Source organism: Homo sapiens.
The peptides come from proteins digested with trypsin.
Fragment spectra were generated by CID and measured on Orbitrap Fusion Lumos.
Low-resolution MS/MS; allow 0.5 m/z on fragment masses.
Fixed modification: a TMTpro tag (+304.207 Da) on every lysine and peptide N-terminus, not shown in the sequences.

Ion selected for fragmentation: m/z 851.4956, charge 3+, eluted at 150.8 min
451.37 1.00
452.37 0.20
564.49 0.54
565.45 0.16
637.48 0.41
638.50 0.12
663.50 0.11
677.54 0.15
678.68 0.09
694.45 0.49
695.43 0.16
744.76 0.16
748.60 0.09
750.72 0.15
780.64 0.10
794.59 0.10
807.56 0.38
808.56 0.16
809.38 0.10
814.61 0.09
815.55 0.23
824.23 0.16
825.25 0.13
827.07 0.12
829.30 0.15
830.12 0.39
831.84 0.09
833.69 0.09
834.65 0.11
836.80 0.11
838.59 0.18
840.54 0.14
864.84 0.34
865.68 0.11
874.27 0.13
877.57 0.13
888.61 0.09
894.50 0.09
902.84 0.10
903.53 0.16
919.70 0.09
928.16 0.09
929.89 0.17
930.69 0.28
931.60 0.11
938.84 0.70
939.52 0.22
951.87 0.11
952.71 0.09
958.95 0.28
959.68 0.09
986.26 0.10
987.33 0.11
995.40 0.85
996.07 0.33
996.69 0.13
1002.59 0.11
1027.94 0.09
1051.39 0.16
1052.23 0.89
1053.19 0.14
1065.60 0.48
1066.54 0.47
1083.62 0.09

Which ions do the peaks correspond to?
451.37 -> y1, 637.48 -> y2, 694.45 -> y3, 807.56 -> y4, 744.76 -> y11++, 939.52 -> y14++, 838.59 -> b4, 1065.60 -> b6, 780.64 -> b11++, 824.23 -> b12++, 888.61 -> y5-H2O, 452.37 -> y1 M+1, 638.50 -> y2 M+1, 695.43 -> y3 M+1, 808.56 -> y4 M+1

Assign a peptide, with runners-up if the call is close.
  LQEYNIPGVIQSVIGWK: confident, 99%

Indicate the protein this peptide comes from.
Phosphatidate cytidylyltransferase 2 (CDS2, O95674), residues 312 to 328.